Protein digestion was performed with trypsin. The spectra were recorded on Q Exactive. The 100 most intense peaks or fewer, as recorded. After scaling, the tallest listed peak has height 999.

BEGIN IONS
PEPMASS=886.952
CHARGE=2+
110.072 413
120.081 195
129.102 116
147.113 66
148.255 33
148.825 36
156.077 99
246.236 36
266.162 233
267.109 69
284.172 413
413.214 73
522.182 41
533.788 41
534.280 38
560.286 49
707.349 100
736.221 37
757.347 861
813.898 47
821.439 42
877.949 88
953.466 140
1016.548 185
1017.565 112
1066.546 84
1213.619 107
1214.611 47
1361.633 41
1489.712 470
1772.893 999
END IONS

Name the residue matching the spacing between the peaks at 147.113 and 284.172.
Gap of 137.059 observed, consistent with residue mass 137.059 for histidine (H).

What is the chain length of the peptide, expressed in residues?
The peptide has 15 residues.

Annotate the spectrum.
147.113 y1 +K | 284.172 y2 +H | 413.214 y3 +E | 560.286 y4 +F | 707.349 y5 +F | 1016.548 y8 +PVL | 757.347 b7 | 953.466 b9 +PV | 1066.546 b10 +L | 1213.619 b11 +F | 813.898 b14^2 +FEH | 129.102 y1-H2O | 266.162 y2-H2O | 877.949 p-H2O^2 | 1772.893 p | 267.109 int. EH | 110.072 imm. H | 120.081 imm. F

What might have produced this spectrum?
1) AAVRDEDPVLFFEHK: almost certain

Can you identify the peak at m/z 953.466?
m/z 953.466 corresponds to b9, i.e. the first 9 residues (AAVRDEDPV), charge 1+.

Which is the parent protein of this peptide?
2-oxoisovalerate dehydrogenase subunit beta (bfmBAB, P37941), residues 160 to 174.

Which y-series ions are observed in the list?
y1, y2, y3, y4, y5 and y8.

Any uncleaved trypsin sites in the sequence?
The sequence shows 1: after R4.